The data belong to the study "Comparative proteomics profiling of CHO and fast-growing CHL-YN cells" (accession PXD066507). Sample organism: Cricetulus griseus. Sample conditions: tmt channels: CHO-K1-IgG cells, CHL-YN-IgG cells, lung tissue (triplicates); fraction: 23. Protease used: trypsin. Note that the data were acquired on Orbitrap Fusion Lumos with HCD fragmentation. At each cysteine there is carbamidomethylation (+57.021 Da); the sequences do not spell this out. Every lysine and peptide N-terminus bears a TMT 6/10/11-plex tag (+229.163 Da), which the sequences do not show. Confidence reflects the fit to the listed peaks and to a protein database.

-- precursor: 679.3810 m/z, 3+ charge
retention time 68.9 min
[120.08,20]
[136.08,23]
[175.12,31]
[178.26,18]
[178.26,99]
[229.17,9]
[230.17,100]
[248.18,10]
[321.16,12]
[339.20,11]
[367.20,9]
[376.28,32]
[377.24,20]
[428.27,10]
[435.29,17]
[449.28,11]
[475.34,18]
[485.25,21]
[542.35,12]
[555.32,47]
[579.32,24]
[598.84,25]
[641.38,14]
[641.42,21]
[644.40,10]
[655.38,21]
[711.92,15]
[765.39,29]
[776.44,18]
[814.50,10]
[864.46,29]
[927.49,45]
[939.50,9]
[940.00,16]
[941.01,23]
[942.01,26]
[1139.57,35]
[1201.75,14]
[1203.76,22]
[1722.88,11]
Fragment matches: 175.12 y1, 485.25 y3, 927.49 y7, 1139.57 y9, 377.24 b1, 449.28 b3 2+, 555.32 b5 2+, 598.84 b6 2+, 655.38 b7 2+, 711.92 b8 2+, 776.44 b9 2+, 321.16 y2-NH3, 120.08 immonium F, 136.08 immonium Y, 230.17 whole tag
Matches: {"FYKPDSILEFYR": 0.99}
Modifications: only the fixed ones | Precursor error: +1.3 ppm | Matched intensity: 47% | Bond coverage: 8 of 11 | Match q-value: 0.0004 | Protein: Large ribosomal subunit protein uL3m (Mrpl3, A0A8C2MBR8) | Residues: 155-166 | Protein's organism: Cricetulus griseus | Precursor neutral mass: 2035.121 Da | Order not shown by the fragments: Y2-K3, P4-D5, F10-Y11